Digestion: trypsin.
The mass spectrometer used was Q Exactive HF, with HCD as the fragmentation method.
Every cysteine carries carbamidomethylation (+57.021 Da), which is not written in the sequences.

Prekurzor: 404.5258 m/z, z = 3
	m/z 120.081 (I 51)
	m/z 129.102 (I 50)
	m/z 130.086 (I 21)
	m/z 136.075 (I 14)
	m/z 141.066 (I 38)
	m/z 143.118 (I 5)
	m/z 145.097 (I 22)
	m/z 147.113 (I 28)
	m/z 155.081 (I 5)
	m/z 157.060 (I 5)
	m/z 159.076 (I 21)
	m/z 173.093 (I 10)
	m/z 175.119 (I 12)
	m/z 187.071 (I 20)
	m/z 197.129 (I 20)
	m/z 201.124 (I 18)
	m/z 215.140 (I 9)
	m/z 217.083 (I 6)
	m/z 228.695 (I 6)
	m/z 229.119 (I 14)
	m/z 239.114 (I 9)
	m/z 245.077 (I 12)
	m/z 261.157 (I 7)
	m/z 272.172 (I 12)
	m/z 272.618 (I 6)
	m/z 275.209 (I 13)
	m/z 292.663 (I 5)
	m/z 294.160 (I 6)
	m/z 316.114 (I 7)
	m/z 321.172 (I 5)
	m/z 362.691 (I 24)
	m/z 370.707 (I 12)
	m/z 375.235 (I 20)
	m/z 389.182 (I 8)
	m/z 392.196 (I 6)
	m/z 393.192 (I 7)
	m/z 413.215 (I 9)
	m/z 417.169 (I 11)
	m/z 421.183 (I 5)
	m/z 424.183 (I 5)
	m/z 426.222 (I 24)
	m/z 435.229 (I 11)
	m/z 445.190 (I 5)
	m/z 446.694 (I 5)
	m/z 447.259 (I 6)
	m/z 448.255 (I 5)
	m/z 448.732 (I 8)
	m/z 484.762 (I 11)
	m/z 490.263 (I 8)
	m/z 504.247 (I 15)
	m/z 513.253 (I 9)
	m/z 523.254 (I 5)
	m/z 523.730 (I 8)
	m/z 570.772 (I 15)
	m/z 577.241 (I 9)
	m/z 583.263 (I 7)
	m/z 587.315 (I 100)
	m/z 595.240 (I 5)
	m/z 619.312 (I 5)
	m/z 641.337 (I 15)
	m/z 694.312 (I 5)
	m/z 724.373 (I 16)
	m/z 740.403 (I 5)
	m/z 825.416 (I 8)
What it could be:
1) ADEATHPDSLR (confidence 0.99)
Mass error: -1.9 ppm; Matched intensity: 34%; Bonds covered: 9 of 10; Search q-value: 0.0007; Observed mass: 1210.556 Da; Order not shown by the fragments: S9-L10
Explained peaks: 175.119 is y1, 375.235 is y3, 490.263 is y4, 587.315 is y5, 294.160 is y5++, 724.373 is y6, 362.691 is y6++, 825.416 is y7, 413.215 is y7++, 448.732 is y8++, 513.253 is y9++, 570.772 is y10++, 187.071 is b2, 316.114 is b3, 504.247 is y9-H2O++, 159.076 is a2